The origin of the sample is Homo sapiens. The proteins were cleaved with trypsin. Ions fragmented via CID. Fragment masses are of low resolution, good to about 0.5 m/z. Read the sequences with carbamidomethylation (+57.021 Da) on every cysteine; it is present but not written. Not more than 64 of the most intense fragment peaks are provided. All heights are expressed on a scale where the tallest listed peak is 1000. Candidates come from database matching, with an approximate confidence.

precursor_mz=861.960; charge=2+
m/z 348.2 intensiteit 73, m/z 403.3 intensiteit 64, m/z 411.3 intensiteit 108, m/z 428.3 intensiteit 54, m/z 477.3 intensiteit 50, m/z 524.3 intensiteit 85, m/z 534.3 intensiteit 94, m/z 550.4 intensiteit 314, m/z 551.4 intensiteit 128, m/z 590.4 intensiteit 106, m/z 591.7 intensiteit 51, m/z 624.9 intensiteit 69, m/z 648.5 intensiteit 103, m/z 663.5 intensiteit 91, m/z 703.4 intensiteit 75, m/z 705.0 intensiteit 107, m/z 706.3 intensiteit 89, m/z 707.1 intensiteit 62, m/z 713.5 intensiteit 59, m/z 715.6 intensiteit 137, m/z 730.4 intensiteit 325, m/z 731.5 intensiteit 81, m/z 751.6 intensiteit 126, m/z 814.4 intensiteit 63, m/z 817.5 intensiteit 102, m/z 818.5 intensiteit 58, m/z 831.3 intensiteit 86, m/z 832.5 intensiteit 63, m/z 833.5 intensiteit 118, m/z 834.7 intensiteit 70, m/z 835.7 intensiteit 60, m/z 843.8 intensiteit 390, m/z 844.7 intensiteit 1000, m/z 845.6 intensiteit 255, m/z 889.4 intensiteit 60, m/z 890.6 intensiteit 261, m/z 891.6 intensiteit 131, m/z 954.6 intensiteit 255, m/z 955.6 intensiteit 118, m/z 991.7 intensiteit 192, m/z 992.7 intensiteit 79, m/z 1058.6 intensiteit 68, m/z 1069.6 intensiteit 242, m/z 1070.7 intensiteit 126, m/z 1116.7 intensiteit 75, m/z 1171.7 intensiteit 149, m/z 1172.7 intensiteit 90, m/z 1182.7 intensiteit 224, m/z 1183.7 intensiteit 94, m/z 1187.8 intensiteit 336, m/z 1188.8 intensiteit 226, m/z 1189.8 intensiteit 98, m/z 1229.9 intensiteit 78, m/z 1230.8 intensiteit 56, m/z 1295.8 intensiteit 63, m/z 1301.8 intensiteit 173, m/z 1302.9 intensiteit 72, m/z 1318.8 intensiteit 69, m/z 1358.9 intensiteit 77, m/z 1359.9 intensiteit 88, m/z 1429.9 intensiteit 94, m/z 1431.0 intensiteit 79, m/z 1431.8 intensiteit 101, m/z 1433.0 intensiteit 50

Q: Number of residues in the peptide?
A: Its length is 14 residues.

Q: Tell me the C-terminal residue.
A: Lysine, written K.

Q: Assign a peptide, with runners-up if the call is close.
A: QWLILDHNLLENSK
Probability: 99%

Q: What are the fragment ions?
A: y3 = 348.2 | b3-17 = 411.3 | b3 = 428.3 | y4 = 477.3 | b4-17 = 524.3 | y5 = 590.4 | y11^2 = 648.5 | y6 = 703.4 | y12^2 = 705.0 | b6-18 = 751.6 | y7 = 817.5 | y7 iso1 = 818.5 | b7-17 = 889.4 | y8 = 954.6 | y8 iso1 = 955.6 | y9 = 1069.6 | y9 iso1 = 1070.7 | b9-17 = 1116.7 | y10 = 1182.7 | y10 iso1 = 1183.7 | b10-17 = 1229.9 | b10-17 iso1 = 1230.8 | y11 = 1295.8 | b11-17 = 1358.9

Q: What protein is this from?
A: Lumican (LUM, P51884), residues 93 to 106.

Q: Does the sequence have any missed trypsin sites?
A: No missed sites.

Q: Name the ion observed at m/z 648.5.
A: At m/z 648.5: y11^2, corresponding to the last 11 residues (ILDHNLLENSK), charge 2+.